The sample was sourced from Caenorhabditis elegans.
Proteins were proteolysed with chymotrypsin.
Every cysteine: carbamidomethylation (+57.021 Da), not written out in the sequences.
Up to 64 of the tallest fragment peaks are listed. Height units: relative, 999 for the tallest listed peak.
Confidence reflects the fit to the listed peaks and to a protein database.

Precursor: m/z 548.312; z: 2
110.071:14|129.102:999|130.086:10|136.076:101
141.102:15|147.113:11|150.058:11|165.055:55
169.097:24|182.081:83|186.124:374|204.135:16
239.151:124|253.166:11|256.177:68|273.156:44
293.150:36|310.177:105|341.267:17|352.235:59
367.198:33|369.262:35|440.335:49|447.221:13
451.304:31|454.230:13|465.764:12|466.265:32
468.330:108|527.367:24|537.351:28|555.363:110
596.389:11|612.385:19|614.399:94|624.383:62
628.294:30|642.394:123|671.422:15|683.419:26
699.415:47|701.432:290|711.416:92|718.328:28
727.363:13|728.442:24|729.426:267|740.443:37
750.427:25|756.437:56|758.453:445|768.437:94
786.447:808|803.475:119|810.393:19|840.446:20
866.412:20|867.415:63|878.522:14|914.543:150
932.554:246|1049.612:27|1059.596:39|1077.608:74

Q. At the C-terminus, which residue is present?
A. It is tyrosine (Y).

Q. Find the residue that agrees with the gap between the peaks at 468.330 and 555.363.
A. With a residue mass of 87.032, serine (S) matches the gap of 87.033.

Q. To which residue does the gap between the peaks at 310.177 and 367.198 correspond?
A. That is a gap of 57.021, so it matches glycine (G) (residue mass 57.021).

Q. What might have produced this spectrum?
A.
* VRIVSSSGKY (99%)

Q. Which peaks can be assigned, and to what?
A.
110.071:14 ?|129.102:999 ?|130.086:10 ?|136.076:101 imm(Y)
141.102:15 ?|147.113:11 ?|150.058:11 ?|165.055:55 ?
169.097:24 ?|182.081:83 y1|186.124:374 internal GK|204.135:16 ?
239.151:124 b2-NH3|253.166:11 ?|256.177:68 b2|273.156:44 internal SGK
293.150:36 y2-NH3|310.177:105 y2|341.267:17 a3|352.235:59 b3-NH3
367.198:33 y3|369.262:35 b3|440.335:49 a4|447.221:13 ?
451.304:31 b4-NH3|454.230:13 y4|465.764:12 ?|466.265:32 ?
468.330:108 b4|527.367:24 a5|537.351:28 b5-H2O|555.363:110 b5
596.389:11 ?|612.385:19 ?|614.399:94 a6|624.383:62 b6-H2O
628.294:30 y6|642.394:123 b6|671.422:15 ?|683.419:26 ?
699.415:47 ?|701.432:290 a7|711.416:92 b7-H2O|718.328:28 ?
727.363:13 y7|728.442:24 ?|729.426:267 b7|740.443:37 ?
750.427:25 ?|756.437:56 ?|758.453:445 a8|768.437:94 b8-H2O
786.447:808 b8|803.475:119 ?|810.393:19 ?|840.446:20 y8
866.412:20 ?|867.415:63 ?|878.522:14 ?|914.543:150 b9
932.554:246 ?|1049.612:27 ?|1059.596:39 ?|1077.608:74 ?

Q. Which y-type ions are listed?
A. y1, y2, y3, y4, y6, y7 and y8.

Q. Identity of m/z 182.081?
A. The peak at m/z 182.081 comes from y1, that is, the last residue (Y), charge 1+.